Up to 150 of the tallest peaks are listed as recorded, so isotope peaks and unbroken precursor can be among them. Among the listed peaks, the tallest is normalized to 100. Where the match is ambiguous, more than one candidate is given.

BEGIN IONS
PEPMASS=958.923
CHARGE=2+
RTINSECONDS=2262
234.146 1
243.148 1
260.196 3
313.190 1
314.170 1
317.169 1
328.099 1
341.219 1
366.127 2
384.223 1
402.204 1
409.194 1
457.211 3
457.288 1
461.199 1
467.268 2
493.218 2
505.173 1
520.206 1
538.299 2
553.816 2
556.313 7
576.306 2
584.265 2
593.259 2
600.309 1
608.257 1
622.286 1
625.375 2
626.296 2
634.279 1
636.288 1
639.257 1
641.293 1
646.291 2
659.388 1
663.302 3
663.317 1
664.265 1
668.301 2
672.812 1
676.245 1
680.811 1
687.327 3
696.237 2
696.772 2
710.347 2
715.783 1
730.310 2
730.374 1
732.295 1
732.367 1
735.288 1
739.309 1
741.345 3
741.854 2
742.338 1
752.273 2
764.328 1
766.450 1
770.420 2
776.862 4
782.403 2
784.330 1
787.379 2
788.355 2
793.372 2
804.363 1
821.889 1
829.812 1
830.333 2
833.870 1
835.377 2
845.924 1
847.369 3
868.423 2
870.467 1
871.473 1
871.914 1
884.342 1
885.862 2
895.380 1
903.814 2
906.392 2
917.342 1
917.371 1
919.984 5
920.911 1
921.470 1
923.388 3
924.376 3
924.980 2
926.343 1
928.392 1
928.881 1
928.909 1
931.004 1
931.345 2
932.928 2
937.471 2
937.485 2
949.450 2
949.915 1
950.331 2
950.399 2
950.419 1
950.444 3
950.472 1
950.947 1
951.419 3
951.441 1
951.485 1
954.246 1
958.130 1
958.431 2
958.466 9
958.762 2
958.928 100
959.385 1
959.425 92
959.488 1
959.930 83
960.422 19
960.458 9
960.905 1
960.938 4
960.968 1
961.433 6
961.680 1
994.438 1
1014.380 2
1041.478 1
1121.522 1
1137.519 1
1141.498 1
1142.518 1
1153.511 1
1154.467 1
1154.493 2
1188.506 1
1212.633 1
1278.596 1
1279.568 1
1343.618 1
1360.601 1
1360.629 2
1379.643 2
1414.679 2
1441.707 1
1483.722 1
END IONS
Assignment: SYDATTHFETTC[Propionamide]NDIK (tentative)
Precursor neutral mass: 1915.831 Da
Labelled peaks: 260.196 y2 | 923.388 b8 | 366.127 b3 | 1379.643 y11 | 885.862 b15++ | 646.291 y5-NH3 | 950.399 prec-NH3++ | 906.392 y15-H2O++ | 1278.596 y10 | 833.870 y14++ | 1141.498 y9 | 994.438 y8 | 663.317 y5 | 950.419 prec-H2O++ isotope | 639.257 b6 | 949.915 prec-H2O++ | 520.206 b5-H2O

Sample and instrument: Sample from Homo sapiens. enzyme=trypsin. The spectra were recorded on timsTOF Pro.